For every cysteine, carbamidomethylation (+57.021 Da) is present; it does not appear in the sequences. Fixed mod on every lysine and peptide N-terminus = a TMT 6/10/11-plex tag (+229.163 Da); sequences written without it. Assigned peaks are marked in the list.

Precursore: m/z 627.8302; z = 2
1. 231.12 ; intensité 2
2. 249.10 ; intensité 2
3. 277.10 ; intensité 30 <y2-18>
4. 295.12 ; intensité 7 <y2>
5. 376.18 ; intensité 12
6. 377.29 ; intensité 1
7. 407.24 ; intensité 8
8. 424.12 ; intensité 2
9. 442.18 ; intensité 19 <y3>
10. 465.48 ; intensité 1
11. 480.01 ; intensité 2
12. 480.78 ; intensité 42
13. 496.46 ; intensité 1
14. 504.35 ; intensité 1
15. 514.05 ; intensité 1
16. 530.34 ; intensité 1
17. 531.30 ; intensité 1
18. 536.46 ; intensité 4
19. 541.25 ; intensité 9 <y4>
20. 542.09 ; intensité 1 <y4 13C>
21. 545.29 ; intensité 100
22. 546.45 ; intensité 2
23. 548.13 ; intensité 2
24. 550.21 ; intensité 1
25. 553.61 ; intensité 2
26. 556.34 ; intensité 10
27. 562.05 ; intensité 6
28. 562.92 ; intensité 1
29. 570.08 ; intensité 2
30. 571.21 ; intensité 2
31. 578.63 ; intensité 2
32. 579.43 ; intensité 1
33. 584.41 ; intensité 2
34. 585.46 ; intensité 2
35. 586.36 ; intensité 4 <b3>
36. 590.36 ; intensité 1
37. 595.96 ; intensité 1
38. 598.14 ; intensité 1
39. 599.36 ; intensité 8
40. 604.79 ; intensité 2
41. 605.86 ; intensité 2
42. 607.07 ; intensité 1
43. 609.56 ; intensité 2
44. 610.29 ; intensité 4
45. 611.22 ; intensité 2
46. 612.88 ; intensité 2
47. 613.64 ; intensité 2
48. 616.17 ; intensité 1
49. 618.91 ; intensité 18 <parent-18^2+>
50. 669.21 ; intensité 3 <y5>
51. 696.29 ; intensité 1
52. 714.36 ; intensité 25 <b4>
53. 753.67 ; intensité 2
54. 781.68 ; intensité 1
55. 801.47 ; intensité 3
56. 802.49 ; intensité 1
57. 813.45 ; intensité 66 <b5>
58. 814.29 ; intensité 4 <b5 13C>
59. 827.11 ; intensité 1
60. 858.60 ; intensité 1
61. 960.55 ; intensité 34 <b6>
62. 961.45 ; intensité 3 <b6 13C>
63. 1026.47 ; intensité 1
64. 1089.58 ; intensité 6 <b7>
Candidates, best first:
* ENLQVFEF, 0.75
* ENIQVFEF, 0.25

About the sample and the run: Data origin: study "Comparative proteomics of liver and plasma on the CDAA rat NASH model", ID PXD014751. Species: Rattus norvegicus. Experimental condition: strain: Han Wistar (RjHan:WI); time: 12 weeks on diet; diet: CDAA and CSAA animals mixed in one TMT plex. The enzyme used for digestion was trypsin. Acquired on Orbitrap Fusion Lumos with CID. Fragments were measured at unit resolution, so match them within 0.5 m/z.